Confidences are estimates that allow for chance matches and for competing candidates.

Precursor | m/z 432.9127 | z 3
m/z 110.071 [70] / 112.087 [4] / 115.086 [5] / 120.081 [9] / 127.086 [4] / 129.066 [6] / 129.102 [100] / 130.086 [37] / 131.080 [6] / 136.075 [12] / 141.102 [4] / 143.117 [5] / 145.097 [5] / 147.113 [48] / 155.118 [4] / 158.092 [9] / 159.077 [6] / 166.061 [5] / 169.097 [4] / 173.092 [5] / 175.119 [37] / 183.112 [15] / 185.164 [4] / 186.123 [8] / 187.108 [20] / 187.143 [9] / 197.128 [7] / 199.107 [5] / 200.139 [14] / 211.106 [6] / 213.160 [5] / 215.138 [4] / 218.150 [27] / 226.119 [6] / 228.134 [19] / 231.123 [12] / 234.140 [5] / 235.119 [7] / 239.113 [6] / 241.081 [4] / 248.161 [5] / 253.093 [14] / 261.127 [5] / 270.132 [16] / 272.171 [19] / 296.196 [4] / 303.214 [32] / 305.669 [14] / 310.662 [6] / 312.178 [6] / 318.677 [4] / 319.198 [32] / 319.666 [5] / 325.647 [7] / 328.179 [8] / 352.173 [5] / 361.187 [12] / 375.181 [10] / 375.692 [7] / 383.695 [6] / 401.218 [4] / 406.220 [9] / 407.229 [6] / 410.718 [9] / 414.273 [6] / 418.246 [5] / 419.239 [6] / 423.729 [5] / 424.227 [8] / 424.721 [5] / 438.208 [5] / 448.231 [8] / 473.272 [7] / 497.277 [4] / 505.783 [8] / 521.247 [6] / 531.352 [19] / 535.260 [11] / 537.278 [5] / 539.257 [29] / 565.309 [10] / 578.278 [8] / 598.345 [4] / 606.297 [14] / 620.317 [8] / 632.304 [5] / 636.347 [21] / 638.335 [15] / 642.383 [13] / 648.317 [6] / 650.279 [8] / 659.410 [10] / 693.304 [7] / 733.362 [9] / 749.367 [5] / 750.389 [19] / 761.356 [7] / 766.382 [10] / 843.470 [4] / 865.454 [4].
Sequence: TGKHDVQVLTAK
Chance of being right: 0.99
Modified residues: none; Theoretical neutral mass: 1295.7197 Da; Precursor mass error: -2.7 ppm; Bond coverage: 11 of 11; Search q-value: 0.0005; From protein: Chondroitin sulfate proteoglycan 4 (Cspg4, Q8VHY0); Organism: Mus musculus; Stretches of unproven order: none
Fragment matches: 129.102 (y1-H2O), 110.071 (H immonium), 147.113 (y1), 130.086 (y1-NH3), 319.198 (y3), 539.257 (b5), 218.150 (y2), 531.352 (y5), 270.132 (b5(2+)), 200.139 (y2-H2O), 642.383 (y6-NH3), 766.382 (b7), 375.181 (b7-NH3(2+)), 659.410 (y6), 406.220 (b4-H2O), 620.317 (b6-H2O), 505.783 (y9(2+)), 424.227 (b4), 383.695 (b7(2+)), 521.247 (b5-H2O), 159.077 (b2), 414.273 (y4-H2O), 310.662 (b6-H2O(2+)), 131.080 (a2), 438.208 (internal GKHD), 424.721 (b8-NH3(2+)), 319.666 (b6(2+)), 749.367 (b7-NH3), 261.127 (b5-H2O(2+)), 497.277 (y9-NH3(2+)), 598.345 (y11(2+)), 865.454 (b8)

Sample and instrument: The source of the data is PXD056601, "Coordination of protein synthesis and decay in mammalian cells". Sample from Mus musculus. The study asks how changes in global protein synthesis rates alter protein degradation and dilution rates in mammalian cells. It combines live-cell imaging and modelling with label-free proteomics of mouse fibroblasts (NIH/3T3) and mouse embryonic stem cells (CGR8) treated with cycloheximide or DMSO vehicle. Proteins were subjected to digestion with trypsin. The spectra come from Orbitrap Exploris 480, and fragmentation was by HCD.